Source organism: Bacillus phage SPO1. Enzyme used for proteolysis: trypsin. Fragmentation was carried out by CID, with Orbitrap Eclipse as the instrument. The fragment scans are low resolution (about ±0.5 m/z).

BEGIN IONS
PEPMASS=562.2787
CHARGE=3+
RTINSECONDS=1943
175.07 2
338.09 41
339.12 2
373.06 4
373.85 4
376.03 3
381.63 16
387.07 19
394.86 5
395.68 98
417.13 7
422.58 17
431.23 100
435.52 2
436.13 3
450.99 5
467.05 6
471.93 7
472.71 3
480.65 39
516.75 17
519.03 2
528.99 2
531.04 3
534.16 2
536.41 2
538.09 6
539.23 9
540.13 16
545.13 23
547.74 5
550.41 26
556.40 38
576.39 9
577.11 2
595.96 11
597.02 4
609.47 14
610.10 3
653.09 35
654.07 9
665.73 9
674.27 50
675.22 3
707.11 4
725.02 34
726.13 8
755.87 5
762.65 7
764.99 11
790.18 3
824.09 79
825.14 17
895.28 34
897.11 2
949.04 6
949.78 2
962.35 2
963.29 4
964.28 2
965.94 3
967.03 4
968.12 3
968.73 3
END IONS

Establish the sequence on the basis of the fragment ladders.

Neutral mass 1683.814 Da (precursor m/z 562.2787, 3+).

y series, read from the C-terminus, beginning at water plus a proton (19.018):
y1 175.07: +156.05 = R
y2 338.09: +163.02 = Y
y3 467.05: +128.96 = E
y4 595.96: +128.91 = E
y5 725.02: +129.06 = E
y6 824.09: +99.07 = V
y7 895.28: +71.19 = A
Step from the last y ion to MH+: 789.54 = residues not identified by this step

Reading the b ions from the N-terminus, with a proton (1.007) as the start:
b1 376.03: +375.02 = A with the terminal +304.21
b2 539.23: +163.20 = Y
b3 653.09: +113.86 = N
b4 790.18: +137.09 = H

Answer: the peptide is [+304.2071]-AYNHAVEEEYR, with calculated mass 1683.818 Da.

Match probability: 99%
Identified fragments: y1 at 175.07, y2 at 338.09, b1 at 376.03, b4++ at 395.68, b5-NH3++ or b5-H2O++ at 422.58, b5++ at 431.23, y3 at 467.05, b6++ at 480.65, y8++ at 516.75, b2 at 539.23, b7++ at 545.13, precursor-H2O+++ at 556.40, y4 at 595.96, y4 iso1 at 597.02, b8++ at 609.47, b3 at 653.09, b3 iso1 at 654.07, b9-NH3++ or b9-H2O++ at 665.73, b9++ at 674.27, y5 at 725.02, y5 iso1 at 726.13, b10++ at 755.87, b4 at 790.18, y6 at 824.09, y6 iso1 at 825.14, y7 at 895.28